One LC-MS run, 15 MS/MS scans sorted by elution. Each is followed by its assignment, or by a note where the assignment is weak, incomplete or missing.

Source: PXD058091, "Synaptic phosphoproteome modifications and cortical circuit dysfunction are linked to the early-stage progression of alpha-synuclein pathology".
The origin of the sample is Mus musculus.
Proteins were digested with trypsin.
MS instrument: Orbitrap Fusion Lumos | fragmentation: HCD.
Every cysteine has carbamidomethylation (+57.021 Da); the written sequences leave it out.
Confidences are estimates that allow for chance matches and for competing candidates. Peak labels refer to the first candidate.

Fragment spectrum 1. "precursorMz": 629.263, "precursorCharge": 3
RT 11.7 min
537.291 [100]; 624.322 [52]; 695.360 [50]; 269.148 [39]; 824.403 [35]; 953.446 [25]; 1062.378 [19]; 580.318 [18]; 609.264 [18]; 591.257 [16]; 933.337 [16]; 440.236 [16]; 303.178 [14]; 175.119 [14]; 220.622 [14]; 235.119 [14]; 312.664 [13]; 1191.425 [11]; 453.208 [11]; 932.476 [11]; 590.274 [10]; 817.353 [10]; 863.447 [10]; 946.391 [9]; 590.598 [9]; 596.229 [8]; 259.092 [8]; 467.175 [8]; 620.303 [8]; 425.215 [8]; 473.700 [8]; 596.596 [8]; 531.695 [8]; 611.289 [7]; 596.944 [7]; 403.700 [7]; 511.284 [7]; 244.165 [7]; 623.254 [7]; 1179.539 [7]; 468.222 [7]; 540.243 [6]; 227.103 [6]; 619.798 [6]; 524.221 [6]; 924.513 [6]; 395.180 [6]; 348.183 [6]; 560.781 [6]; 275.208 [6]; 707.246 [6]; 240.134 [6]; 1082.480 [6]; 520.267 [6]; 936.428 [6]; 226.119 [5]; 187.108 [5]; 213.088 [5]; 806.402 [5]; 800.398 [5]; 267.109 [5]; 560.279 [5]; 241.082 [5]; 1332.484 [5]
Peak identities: 175.119 (y1); 187.108 (b2); 220.622 (y3^2); 227.103 (int PE); 235.119 (int PH); 241.082 (int EE-H2O); 259.092 (int EE); 267.109 (int EH); 269.148 (y4^2); 303.178 (y2); 312.664 (y5^2); 348.183 (y6^2); 403.700 (y7-H2O^2); 425.215 (a4); 440.236 (y3); 453.208 (b4); 467.175 (b8^2); 468.222 (y8-H2O^2); 520.267 (y4-NH3); 531.695 (b9^2); 537.291 (y4); 540.243 (b5); 590.274 (y10^2); 609.264 (b6-H3PO4); 623.254 (precursor-H2O^3); 624.322 (y5); 695.360 (y6); 707.246 (b6); 824.403 (y7); 933.337 (b8); 953.446 (y8); 1062.378 (b9); 1082.480 (y9); 1179.539 (y10); 1191.425 (b10)
Proposed sequence: VSEHSS(+79.97)PEEEASPHQR (95%)
Elemental formula: C73H113N24O33P; Calculated monoisotopic mass: 1884.7639 Da; Taxon: Mus musculus

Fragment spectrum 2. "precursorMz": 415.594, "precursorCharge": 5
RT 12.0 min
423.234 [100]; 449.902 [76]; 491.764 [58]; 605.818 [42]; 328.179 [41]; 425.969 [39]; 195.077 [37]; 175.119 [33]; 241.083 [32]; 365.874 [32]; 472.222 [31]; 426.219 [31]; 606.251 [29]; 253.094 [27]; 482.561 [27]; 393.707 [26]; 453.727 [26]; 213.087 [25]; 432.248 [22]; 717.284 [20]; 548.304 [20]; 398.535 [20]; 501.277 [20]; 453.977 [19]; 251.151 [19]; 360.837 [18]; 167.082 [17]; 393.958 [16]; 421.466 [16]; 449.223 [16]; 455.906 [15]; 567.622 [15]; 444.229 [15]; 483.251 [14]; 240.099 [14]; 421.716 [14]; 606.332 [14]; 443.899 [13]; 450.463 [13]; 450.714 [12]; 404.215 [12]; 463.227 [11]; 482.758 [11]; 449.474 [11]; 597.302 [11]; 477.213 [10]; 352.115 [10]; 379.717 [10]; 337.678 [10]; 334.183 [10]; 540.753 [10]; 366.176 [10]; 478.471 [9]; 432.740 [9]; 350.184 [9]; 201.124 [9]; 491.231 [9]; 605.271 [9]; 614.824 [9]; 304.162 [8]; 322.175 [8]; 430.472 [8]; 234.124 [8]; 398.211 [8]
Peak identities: 175.119 (y1); 241.083 (b2-H2O); 304.162 (y2); 360.837 (y8^3); 366.176 (int LHD); 379.717 (y6-H3PO4^2); 398.535 (y9^3); 423.234 (y7-H3PO4^2); 472.222 (y7^2); 482.561 (y11^3); 491.764 (y8-H3PO4^2); 501.277 (y4-H3PO4); 540.753 (y8^2); 548.304 (y9-H3PO4^2); 605.818 (y10-H3PO4^2)
Proposed sequence: EEQELHDIHSTRS(+79.97)KER (65%); EEQELHDIHST(+79.97)RSKER (25%); EEQELHDIHS(+79.97)TRSKER (5%)
The peaks do not settle the modification site.
Taxon: Mus musculus

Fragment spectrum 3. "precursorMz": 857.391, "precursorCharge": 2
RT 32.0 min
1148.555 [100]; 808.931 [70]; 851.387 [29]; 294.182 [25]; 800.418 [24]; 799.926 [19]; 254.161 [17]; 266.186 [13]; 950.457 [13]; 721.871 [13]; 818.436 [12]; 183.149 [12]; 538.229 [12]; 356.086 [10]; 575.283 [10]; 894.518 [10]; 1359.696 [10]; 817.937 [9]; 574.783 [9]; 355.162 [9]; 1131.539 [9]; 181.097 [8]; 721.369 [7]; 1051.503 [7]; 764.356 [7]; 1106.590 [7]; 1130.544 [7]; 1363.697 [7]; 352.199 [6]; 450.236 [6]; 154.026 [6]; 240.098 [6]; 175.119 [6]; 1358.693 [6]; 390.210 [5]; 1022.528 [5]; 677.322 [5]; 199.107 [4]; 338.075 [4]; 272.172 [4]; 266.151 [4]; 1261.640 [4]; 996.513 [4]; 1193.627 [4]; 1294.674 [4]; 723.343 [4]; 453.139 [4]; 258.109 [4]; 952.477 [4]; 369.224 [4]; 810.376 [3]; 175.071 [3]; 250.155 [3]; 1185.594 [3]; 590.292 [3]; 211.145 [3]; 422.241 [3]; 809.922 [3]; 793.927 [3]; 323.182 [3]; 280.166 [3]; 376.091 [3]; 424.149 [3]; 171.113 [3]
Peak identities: 175.071 (b2); 175.119 (y1); 258.109 (b3-H3PO4); 338.075 (b3-H2O); 355.162 (b4-H3PO4); 356.086 (b3); 390.210 (y3); 453.139 (b4); 574.783 (y11^2); 575.283 (y11^2 13C); 590.292 (y5); 677.322 (y6); 721.369 (y14-H3PO4^2); 721.871 (y14-H3PO4^2 13C); 764.356 (y7); 851.387 (y8); 950.457 (y9); 1051.503 (y10); 1130.544 (y11-H2O); 1131.539 (y11-NH3); 1148.555 (y11); 1261.640 (y12); 1358.693 (y13)
Proposed sequence: SST(+79.97)PLPTVSSSAENTR (98%)
Elemental formula: C66H113N20O31P; Calculated monoisotopic mass: 1712.7618 Da; Taxon: Mus musculus

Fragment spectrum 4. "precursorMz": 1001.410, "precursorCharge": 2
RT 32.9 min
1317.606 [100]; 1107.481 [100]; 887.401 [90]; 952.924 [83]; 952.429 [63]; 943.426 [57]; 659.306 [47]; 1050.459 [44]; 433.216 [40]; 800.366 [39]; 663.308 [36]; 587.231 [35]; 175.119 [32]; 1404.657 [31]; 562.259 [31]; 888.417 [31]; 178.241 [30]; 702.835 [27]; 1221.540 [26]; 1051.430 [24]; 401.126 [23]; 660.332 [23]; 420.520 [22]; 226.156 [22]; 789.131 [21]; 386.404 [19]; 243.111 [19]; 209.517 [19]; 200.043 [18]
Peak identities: 175.119 (y1); 433.216 (y4); 562.259 (y5); 587.231 (b6-H3PO4); 659.306 (y12^2); 663.308 (y6); 702.835 (y13^2); 800.366 (y7); 887.401 (y8); 952.429 (precursor-H3PO4^2); 952.924 (precursor-H3PO4^2 13C); 1050.459 (y9); 1107.481 (y10); 1317.606 (y12); 1404.657 (y13)
Proposed sequence: S(+79.97)VSEDSPLGYSHTEGNSR (40%); SVS(+79.97)EDSPLGYSHTEGNSR (40%)
The peaks do not settle the modification site.
Taxon: Mus musculus

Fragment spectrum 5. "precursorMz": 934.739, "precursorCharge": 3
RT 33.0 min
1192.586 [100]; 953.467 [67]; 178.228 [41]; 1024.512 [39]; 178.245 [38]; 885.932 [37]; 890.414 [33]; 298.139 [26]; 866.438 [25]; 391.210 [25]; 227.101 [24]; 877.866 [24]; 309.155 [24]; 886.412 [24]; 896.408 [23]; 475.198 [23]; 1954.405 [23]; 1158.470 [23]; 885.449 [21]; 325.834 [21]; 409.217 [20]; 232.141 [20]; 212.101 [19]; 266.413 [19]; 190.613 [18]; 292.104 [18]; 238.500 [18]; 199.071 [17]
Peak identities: 232.141 (y2); 309.155 (int GPGP); 866.438 (y8); 953.467 (y9); 1024.512 (y10); 1192.586 (y12)
Proposed sequence: ELGHCGGEAHGPGPSS(+79.97)PAASSSSPYLGR (50%); ELGHCGGEAHGPGPS(+79.97)SPAASSSSPYLGR (5%)
The peaks do not settle the modification site.

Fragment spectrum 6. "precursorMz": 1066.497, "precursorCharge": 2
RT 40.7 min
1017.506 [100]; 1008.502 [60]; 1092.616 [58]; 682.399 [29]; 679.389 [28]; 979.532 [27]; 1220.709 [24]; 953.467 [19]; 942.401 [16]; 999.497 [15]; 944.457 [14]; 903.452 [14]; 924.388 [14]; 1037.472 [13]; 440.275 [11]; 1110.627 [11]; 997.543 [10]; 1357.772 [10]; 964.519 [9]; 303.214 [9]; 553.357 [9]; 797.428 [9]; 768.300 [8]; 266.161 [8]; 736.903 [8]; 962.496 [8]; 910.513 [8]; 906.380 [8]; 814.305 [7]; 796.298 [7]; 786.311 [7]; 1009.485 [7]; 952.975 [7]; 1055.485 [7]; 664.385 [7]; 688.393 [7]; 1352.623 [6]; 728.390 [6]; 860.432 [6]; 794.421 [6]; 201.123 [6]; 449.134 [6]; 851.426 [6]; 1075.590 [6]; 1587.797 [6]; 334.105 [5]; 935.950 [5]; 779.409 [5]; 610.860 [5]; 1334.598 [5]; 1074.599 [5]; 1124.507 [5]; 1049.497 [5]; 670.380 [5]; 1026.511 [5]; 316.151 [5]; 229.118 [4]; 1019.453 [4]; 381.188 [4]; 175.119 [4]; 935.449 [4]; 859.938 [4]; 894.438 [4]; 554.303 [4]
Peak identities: 201.123 (a2); 229.118 (b2); 266.161 (int HK); 303.214 (y2); 316.151 (b3); 334.105 (int SMD); 381.188 (int DHK); 440.275 (y3); 449.134 (int SMDD); 553.357 (y4); 610.860 (y10-H3PO4^2); 664.385 (y5-H2O); 679.389 (y11-H3PO4^2); 682.399 (y5); 736.903 (y12-H3PO4^2); 786.311 (a7); 794.421 (y13-H3PO4^2); 796.298 (b7-H2O); 797.428 (y6); 814.305 (b7); 859.938 (y14-H3PO4^2); 860.432 (y14-H3PO4^2 13C); 903.452 (y15-H3PO4^2); 910.513 (y7); 924.388 (b8-H2O); 942.401 (b8); 944.457 (b16-H3PO4^2); 979.532 (y8-H3PO4); 1017.506 (precursor-H3PO4^2); 1037.472 (b9-H2O); 1055.485 (b9); 1092.616 (y9-H3PO4); 1124.507 (b10-H3PO4); 1220.709 (y10-H3PO4); 1352.623 (b12-H3PO4); 1357.772 (y11-H3PO4)
Proposed sequence: EVSMDDHKLS(+79.97)LDELHRK (99%)
Elemental formula: C86H143N26O33PS; Calculated monoisotopic mass: 2130.9769 Da; Taxon: Mus musculus

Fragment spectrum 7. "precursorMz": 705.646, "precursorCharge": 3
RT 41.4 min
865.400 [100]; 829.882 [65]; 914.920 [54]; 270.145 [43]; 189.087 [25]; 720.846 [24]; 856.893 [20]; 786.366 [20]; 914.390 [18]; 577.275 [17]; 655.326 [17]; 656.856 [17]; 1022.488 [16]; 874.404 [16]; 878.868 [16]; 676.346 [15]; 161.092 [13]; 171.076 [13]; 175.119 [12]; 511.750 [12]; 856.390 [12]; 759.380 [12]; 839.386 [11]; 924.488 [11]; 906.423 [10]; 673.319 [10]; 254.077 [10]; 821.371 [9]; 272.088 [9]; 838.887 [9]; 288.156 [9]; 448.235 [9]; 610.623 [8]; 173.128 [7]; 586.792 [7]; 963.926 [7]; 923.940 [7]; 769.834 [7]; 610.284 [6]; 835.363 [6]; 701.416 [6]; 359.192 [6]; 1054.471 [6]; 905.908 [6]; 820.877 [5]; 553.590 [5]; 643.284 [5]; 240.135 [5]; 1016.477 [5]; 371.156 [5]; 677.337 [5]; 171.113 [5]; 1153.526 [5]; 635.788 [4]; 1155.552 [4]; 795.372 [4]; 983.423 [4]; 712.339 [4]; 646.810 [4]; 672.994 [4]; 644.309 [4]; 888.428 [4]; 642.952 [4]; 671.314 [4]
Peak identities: 161.092 (a2); 171.076 (b2-H2O); 171.113 (int VA); 175.119 (y1); 189.087 (b2); 270.145 (b3-H2O); 288.156 (b3); 359.192 (b4); 448.235 (y3); 586.792 (y9-H3PO4^2); 635.788 (y9^2); 642.952 (y15^3); 643.284 (y15^3 13C); 655.326 (y10-H3PO4^2); 671.314 (b12-H3PO4^2); 672.994 (precursor-H3PO4^3); 676.346 (y5); 720.846 (b13-H3PO4^2); 759.380 (y6-H3PO4); 769.834 (b13^2); 786.366 (y12-H3PO4^2); 829.882 (y13-H3PO4^2); 835.363 (y12^2); 865.400 (y14-H3PO4^2); 878.868 (y13^2); 888.428 (y7-H3PO4); 914.390 (y14^2); 963.926 (y15^2); 1016.477 (y8-H3PO4)
Proposed sequence: STVASMMHRQET(+79.97)VECLR (99%)
Elemental formula: C81H140N27O31PS3; Calculated monoisotopic mass: 2113.9108 Da; Taxon: Mus musculus

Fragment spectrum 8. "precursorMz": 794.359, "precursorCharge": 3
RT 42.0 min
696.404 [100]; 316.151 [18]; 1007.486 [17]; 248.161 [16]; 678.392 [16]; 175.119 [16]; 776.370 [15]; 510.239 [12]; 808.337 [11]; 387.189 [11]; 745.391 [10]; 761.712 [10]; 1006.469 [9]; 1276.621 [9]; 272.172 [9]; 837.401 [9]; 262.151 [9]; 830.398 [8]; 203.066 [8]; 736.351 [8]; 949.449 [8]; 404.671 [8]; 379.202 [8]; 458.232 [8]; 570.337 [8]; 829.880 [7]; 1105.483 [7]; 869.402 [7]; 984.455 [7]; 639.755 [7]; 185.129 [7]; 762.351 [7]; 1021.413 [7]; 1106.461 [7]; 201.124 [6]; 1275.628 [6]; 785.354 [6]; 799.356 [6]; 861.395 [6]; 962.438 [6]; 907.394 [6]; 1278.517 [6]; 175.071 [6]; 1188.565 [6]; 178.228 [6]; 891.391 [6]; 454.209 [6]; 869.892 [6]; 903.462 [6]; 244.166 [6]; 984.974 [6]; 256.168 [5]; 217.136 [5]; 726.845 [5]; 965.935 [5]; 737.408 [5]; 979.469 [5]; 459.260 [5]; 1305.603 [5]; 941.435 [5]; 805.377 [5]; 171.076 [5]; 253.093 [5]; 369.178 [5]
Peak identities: 175.071 (a2); 203.066 (b2); 248.161 (y2); 256.168 (int IAA); 316.151 (b3); 369.178 (b4-H2O); 379.202 (y3); 387.189 (b4); 458.232 (b5); 510.239 (y4); 737.408 (y6); 962.438 (y17^2); 1105.483 (y9); 1305.603 (y11)
Proposed sequence: SDIAAAQQSGM(+15.99)SLSNS(+79.97)KVMMTK (50%); SDIAAAQQSGM(+15.99)SLS(+79.97)NSKVMMTK (35%)
The peaks do not settle the modification site.
Taxon: Mus musculus

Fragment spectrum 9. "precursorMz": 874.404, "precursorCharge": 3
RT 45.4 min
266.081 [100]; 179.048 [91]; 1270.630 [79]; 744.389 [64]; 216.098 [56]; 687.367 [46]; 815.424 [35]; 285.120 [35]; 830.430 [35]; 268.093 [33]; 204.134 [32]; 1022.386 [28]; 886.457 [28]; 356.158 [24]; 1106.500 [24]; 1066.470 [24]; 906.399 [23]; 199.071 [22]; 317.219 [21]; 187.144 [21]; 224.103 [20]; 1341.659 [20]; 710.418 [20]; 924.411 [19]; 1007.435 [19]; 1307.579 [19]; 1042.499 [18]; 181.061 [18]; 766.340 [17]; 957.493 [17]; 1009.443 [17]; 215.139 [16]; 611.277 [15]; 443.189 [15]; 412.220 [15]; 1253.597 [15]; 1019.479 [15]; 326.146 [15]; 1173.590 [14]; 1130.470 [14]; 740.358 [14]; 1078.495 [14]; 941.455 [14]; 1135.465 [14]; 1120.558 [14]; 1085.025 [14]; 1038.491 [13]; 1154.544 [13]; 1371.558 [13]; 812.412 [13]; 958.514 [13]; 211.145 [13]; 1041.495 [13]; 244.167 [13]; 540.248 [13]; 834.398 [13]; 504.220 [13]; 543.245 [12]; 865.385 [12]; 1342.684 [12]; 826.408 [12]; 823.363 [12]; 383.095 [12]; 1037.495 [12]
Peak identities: 199.071 (b2-NH3); 204.134 (y2); 216.098 (b2); 285.120 (b3-H3PO4); 317.219 (y3); 326.146 (int STH); 356.158 (b4-H3PO4); 383.095 (b3); 443.189 (b5-H3PO4); 687.367 (y7); 744.389 (y8); 815.424 (y9); 886.457 (y10); 957.493 (y11); 1007.435 (b21-H2O^2); 1154.544 (y25-H3PO4^2); 1173.590 (y13); 1270.630 (y14); 1341.659 (y15)
Proposed sequence: SQS(+79.97)ASSIDVSTHAPSEAAAGPGSELGK (45%); SQSASSIDVS(+79.97)THAPSEAAAGPGSELGK (20%); SQSAS(+79.97)SIDVSTHAPSEAAAGPGSELGK (10%); SQSASS(+79.97)IDVSTHAPSEAAAGPGSELGK (10%)
The peaks do not settle the modification site.
Taxon: Mus musculus

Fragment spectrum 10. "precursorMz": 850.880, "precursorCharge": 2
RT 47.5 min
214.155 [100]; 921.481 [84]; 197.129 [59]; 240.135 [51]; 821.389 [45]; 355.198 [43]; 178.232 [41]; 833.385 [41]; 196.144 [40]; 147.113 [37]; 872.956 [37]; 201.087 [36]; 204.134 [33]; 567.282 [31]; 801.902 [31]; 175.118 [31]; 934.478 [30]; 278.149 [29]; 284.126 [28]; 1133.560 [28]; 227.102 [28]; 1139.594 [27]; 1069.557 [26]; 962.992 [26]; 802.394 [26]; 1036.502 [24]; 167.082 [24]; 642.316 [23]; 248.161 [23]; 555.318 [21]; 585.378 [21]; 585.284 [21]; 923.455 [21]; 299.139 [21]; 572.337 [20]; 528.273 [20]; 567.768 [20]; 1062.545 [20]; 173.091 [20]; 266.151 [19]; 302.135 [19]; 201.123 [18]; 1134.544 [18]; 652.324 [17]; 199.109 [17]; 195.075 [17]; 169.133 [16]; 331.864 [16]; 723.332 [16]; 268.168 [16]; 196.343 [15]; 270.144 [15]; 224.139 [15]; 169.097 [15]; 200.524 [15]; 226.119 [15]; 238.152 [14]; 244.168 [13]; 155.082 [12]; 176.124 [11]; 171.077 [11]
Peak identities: 147.113 (y1); 173.091 (a2); 201.087 (b2); 204.134 (y2); 284.126 (b3-H2O); 302.135 (b3); 567.282 (y11^2); 1036.502 (y10); 1069.557 (y11-CH4SO); 1133.560 (y11)
Proposed sequence: AETVS(+79.97)PGEVDAM(+15.99)TLGK (85%)
Elemental formula: C67H114N17O30PS; Calculated monoisotopic mass: 1699.7376 Da; Taxon: Mus musculus

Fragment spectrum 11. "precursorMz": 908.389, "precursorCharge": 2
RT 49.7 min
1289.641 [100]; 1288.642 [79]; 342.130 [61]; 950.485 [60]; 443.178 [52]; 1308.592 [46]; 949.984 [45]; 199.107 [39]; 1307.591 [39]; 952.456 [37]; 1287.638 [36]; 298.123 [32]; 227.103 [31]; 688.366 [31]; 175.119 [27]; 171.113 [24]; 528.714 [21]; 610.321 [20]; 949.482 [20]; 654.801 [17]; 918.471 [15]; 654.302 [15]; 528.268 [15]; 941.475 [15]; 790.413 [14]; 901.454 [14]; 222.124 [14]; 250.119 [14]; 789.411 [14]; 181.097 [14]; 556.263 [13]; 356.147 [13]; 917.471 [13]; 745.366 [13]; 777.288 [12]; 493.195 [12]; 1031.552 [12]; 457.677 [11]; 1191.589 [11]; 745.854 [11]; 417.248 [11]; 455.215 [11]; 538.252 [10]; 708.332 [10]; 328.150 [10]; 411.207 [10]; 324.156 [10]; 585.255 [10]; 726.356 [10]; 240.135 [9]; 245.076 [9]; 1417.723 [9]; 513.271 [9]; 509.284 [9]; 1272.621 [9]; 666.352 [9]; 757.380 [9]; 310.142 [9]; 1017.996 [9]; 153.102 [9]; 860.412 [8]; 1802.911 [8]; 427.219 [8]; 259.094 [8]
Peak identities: 175.119 (y1); 298.123 (b3-H3PO4); 411.207 (b4-H3PO4); 417.248 (y3); 654.302 (y11^2); 654.801 (y11^2 13C); 726.356 (y6); 952.456 (y8); 1307.591 (y11); 1308.592 (y11 13C)
Proposed sequence: MPS(+79.97)IPEEPEHGDLER (90%)
Elemental formula: C73H115N20O30PS; Calculated monoisotopic mass: 1814.7546 Da; Taxon: Mus musculus

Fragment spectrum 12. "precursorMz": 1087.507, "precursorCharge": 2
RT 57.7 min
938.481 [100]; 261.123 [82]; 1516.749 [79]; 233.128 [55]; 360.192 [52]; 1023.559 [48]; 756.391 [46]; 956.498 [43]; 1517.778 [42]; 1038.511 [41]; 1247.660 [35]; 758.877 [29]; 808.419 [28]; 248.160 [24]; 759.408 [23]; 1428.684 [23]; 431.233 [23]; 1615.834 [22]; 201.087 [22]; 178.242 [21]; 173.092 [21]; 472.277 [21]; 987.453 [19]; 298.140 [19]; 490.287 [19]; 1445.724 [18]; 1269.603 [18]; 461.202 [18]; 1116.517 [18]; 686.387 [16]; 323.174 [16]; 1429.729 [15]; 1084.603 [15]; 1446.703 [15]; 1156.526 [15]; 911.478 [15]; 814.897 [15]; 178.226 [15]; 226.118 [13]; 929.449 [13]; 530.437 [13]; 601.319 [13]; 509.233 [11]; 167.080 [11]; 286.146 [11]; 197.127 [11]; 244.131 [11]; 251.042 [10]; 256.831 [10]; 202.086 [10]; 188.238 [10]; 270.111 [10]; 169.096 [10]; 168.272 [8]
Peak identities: 173.092 (a2); 201.087 (b2); 233.128 (int PY-CO); 248.160 (y2); 261.123 (int PY); 298.140 (b3); 360.192 (int PYV); 461.202 (b4); 472.277 (y4-H2O); 490.287 (y4); 509.233 (int HEEL); 601.319 (y5-H2O); 756.391 (y6); 758.877 (y13-H3PO4^2); 808.419 (y14-H3PO4^2); 956.498 (y8); 1038.511 (precursor-H3PO4^2); 1084.603 (y9); 1247.660 (y10); 1445.724 (y12-H3PO4); 1516.749 (y13-H3PO4); 1615.834 (y14-H3PO4)
Proposed sequence: AEPYVAS(+79.97)EYKTVHEELTK (99%)
Elemental formula: C94H145N22O35P; Calculated monoisotopic mass: 2172.9980 Da; Taxon: Mus musculus

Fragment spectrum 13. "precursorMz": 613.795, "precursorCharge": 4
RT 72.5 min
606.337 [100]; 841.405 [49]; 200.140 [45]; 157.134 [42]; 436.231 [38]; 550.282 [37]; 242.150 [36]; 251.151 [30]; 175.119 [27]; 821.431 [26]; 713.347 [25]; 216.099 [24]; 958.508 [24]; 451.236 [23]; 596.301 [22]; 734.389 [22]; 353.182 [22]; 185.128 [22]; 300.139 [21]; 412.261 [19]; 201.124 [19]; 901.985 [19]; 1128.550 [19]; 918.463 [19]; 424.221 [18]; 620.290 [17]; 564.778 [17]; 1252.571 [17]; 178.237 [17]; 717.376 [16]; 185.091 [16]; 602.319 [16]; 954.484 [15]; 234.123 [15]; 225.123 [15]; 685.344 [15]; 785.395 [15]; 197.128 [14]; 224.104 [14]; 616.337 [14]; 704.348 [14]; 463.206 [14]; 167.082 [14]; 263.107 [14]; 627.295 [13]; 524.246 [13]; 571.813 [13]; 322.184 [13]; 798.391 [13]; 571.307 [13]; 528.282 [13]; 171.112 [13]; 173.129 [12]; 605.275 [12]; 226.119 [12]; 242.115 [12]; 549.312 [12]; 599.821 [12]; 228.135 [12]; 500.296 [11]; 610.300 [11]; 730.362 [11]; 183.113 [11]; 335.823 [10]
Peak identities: 157.134 (a2); 175.119 (y1); 185.128 (b2); 322.184 (y2); 436.231 (y3); 451.236 (y8-NH3^2); 549.312 (y4); 606.337 (y5); 717.376 (y6-NH3); 734.389 (y6); 821.431 (y7); 918.463 (y8); 954.484 (y17-H3PO4^2)
Proposed sequence: ALFDYDKTKDS(+79.97)GLPSQGLNFR (60%); ALFDYDKT(+79.97)KDSGLPSQGLNFR (30%); ALFDY(+79.97)DKTKDSGLPSQGLNFR (5%)
The peaks do not settle the modification site.
Taxon: Mus musculus

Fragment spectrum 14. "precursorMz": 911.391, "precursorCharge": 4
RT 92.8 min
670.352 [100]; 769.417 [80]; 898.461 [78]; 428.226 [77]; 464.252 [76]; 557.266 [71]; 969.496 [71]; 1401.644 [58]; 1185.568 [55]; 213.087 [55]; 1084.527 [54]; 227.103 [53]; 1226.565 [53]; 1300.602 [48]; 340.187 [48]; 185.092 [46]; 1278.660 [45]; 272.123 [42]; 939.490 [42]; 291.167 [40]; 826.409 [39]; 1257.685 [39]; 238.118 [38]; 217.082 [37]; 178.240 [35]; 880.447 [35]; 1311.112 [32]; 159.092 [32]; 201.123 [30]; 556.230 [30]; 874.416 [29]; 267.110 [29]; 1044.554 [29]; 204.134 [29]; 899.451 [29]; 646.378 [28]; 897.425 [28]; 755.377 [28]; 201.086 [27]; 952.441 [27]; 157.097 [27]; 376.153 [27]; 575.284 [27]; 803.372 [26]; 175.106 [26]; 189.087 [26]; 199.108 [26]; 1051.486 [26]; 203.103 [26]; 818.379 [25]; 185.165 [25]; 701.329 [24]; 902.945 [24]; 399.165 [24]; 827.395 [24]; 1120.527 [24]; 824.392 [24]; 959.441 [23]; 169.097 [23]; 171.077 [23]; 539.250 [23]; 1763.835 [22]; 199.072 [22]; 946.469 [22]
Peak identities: 159.092 (W immonium); 169.097 (int PA); 171.077 (int TS-H2O); 175.106 (a2); 185.092 (b2-H2O); 189.087 (int TS); 199.072 (int TD-H2O); 201.086 (int AE); 201.123 (int VT); 203.103 (b2); 204.134 (y2); 213.087 (int PD); 217.082 (int TD); 267.110 (int EH); 272.123 (b3-H2O); 291.167 (y3); 399.165 (int PDW); 428.226 (y4); 539.250 (y5-H2O); 557.266 (y5); 670.352 (y6); 701.329 (y13^2); 769.417 (y7); 824.392 (y15^2); 880.447 (y8-H2O); 898.461 (y8); 969.496 (y9); 1084.527 (y10); 1120.527 (y19^2); 1185.568 (y11); 1226.565 (y21^2); 1300.602 (y12); 1401.644 (y13)
Proposed sequence: TTSTSNPS(+79.97)S(+79.97)PAPDWYKDFVTDTDAEVLEHSGK (40%); TTSTS(+79.97)NPSS(+79.97)PAPDWYKDFVTDTDAEVLEHSGK (15%); TTS(+79.97)TSNPSS(+79.97)PAPDWYKDFVTDTDAEVLEHSGK (15%)
The peaks do not settle the modification site.

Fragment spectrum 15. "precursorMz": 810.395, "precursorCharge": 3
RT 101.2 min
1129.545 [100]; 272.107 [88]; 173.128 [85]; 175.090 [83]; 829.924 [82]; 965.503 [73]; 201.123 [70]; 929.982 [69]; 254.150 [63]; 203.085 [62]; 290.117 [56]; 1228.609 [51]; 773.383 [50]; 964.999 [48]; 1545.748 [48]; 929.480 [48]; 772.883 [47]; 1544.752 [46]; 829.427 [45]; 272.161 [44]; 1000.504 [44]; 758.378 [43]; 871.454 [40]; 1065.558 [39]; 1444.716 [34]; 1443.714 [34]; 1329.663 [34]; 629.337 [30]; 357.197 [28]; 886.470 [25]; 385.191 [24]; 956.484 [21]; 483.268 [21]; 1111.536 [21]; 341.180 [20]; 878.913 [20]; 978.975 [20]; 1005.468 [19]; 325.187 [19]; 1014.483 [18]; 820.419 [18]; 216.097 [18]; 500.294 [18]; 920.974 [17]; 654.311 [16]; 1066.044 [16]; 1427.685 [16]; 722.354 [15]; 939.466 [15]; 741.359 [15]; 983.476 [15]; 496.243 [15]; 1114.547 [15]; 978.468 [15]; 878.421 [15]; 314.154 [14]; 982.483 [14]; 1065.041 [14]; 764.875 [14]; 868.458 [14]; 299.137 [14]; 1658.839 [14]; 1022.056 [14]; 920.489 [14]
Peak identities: 173.128 (int SI-CO); 175.090 (a2); 201.123 (int SI); 203.085 (b2); 216.097 (int TN); 254.150 (int SIA-H2O); 272.107 (b3-H2O); 272.161 (int SIA); 290.117 (b3); 385.191 (b4-H2O); 500.294 (y4-H3PO4); 629.337 (y5-H3PO4); 722.354 (y12-H3PO4^2); 758.378 (y6-H3PO4); 772.883 (y13-H3PO4^2); 773.383 (y13-H3PO4^2 13C); 829.427 (y14-H3PO4^2); 829.924 (y14-H3PO4^2 13C); 871.454 (y7-H3PO4); 878.421 (y14^2); 929.480 (y16-H3PO4^2); 929.982 (y16-H3PO4^2 13C); 964.999 (y17-H3PO4^2); 965.503 (y17-H3PO4^2 13C); 978.468 (y16^2); 978.975 (y16^2 13C); 1000.504 (y8-H3PO4); 1005.468 (y17-NH3^2); 1065.041 (y19-H3PO4^2); 1129.545 (y9-H3PO4); 1228.609 (y10-H3PO4); 1329.663 (y11-H3PO4); 1443.714 (b14-NH3); 1444.716 (b14-NH3 13C); 1544.752 (y13-H3PO4); 1545.748 (y13-H3PO4 13C)
Proposed sequence: AMSIASILTNTVEELEES(+79.97)RQK (99%)
Elemental formula: C98H170N27O40PS; Calculated monoisotopic mass: 2428.1557 Da; Taxon: Mus musculus